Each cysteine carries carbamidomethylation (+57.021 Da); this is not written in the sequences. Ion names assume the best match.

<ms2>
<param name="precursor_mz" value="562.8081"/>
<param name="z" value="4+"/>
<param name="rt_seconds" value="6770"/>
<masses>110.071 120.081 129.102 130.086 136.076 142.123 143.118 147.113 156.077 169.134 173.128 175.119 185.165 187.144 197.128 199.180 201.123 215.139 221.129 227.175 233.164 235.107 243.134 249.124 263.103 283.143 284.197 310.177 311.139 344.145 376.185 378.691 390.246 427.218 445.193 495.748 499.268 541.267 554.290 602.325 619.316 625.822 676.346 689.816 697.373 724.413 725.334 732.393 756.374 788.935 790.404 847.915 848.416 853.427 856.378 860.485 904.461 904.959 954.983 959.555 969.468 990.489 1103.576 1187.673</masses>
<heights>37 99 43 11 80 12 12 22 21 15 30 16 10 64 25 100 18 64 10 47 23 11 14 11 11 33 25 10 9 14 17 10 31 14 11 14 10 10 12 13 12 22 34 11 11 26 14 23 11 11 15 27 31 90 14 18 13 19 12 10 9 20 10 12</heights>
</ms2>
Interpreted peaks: 147.11 (y1 +K), 390.25 (y3 +SR), 619.32 (y6 +GGN[Deamidated]), 756.37 (y7 +H), 378.69 (y7^2), 853.43 (y8 +P), 427.22 (y8^2), 990.49 (y9 +H), 495.75 (y9^2), 1103.58 (y10 +L), 625.82 (y11^2 +F), 676.35 (y12^2 +T), 790.40 (y14^2 +DI), 847.92 (y15^2 +D), 904.46 (y16^2 +L), 954.98 (y17^2 +T), 227.18 (b2 +II), 129.10 (y1-H2O), 130.09 (y1-NH3), 199.18 (a2), 187.14 (internal LT-CO), 197.13 (internal LT-H2O), 215.14 (internal LT), 221.13 (internal TF-CO), 249.12 (internal TF), 344.15 (internal LDD), 445.19 (internal TLDD), 499.27 (internal TFLH), 110.07 (immonium H), 120.08 (immonium F), 848.42 (y15^2 iso1), 904.96 (y16^2 iso1)
Candidate peptides:
1) IILTLDDITFLHPHGGN[Deamidated]SRK [very strong]
Modified residues: deamidation on N17
Formula: C101H162N28O30
Monoisotopic mass: 2247.2012 Da
Share of listed intensity explained: 63%
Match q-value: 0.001
Protein: Retinal guanylyl cyclase 1 (GUCY2D, P55203)
Position in protein: 508-527
Measured neutral mass: 2247.203 Da
Order taken from the database: D7-I8, G15-N17, S18-R19

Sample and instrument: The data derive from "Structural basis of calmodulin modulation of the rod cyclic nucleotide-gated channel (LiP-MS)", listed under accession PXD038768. The sample was obtained from Bos taurus. The sample: material: rod outer segment membranes. Digestion protease: trypsin. Spectra were acquired by HCD fragmentation; the instrument was Orbitrap Exploris 480.